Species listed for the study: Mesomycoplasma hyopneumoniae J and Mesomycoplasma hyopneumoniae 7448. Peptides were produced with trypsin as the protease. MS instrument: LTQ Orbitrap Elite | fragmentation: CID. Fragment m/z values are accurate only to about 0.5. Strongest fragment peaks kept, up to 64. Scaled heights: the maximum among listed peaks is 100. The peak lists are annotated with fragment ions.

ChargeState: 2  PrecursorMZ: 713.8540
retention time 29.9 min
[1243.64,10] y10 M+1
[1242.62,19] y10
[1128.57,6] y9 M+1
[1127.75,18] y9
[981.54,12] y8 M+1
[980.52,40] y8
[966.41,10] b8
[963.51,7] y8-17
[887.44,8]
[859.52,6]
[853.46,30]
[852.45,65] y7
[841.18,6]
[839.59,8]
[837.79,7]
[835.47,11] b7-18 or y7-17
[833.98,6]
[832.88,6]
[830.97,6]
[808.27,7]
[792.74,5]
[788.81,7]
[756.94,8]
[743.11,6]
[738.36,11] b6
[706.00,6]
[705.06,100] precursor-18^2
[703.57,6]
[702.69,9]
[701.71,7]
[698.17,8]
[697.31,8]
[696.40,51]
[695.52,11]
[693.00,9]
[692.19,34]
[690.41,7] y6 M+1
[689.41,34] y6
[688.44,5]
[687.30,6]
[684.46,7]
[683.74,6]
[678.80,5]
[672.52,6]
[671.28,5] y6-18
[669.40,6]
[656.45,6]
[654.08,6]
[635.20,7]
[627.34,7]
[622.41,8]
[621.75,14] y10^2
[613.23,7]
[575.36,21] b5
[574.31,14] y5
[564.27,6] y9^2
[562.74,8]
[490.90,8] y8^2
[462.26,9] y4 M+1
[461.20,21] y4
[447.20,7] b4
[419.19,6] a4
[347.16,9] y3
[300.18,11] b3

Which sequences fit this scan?
- AIDFQYDLNTAR	0.99

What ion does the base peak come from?
Assignment for m/z 705.06: precursor-18^2, i.e. the whole peptide after loss of water.

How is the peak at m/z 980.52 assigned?
The peak at m/z 980.52 is y8: the last 8 residues (QYDLNTAR), charge 1+.

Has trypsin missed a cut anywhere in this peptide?
Missed sites: 0.